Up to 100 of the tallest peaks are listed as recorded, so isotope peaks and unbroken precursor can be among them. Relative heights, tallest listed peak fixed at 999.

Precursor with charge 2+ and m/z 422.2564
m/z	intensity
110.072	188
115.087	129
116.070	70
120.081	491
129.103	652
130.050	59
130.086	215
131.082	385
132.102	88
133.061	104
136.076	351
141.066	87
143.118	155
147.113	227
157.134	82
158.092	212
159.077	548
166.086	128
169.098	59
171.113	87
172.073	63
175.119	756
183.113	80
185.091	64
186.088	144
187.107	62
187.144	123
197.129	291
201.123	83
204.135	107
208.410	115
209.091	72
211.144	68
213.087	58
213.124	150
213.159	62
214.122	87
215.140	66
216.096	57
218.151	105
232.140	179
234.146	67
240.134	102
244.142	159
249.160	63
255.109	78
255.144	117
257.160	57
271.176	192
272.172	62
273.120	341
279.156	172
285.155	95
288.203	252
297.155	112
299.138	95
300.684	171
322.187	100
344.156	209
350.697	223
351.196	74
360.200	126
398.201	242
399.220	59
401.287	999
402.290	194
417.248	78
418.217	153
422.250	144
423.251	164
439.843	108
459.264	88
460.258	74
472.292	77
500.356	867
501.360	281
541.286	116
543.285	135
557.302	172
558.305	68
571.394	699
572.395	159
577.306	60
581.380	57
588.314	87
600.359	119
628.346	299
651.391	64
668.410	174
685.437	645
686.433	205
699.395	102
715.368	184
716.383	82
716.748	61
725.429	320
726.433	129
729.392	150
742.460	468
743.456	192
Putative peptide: TGNAVILR
Confidence: 99%
PTMs: none
Chemical formula: C36H66N12O11
Precursor mass error: +1.0 ppm
Explained intensity: 47%
Bond coverage: 7 of 7
Observed mass: 842.498 Da
Fragment ions: [(175.119, "y1"), (288.203, "y2"), (401.287, "y3"), (500.356, "y4"), (571.394, "y5"), (685.437, "y6"), (742.460, "y7"), (159.077, "b2"), (273.120, "b3"), (344.156, "b4"), (158.092, "y1-NH3"), (271.176, "y2-NH3"), (668.410, "y6-NH3"), (725.429, "y7-NH3"), (141.066, "b2-H2O"), (255.109, "b3-H2O"), (131.082, "a2"), (143.118, "int(AV-CO)"), (171.113, "int(AV)"), (172.073, "int(GN)"), (186.088, "int(NA)"), (213.159, "int(VI)"), (285.155, "int(NAV)"), (402.290, "y3 isotope"), (501.360, "y4 isotope"), (572.395, "y5 isotope"), (726.433, "y7-NH3 isotope")]

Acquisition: Proteins were proteolysed with trypsin. Mass spectrometer Q Exactive, fragmentation HCD.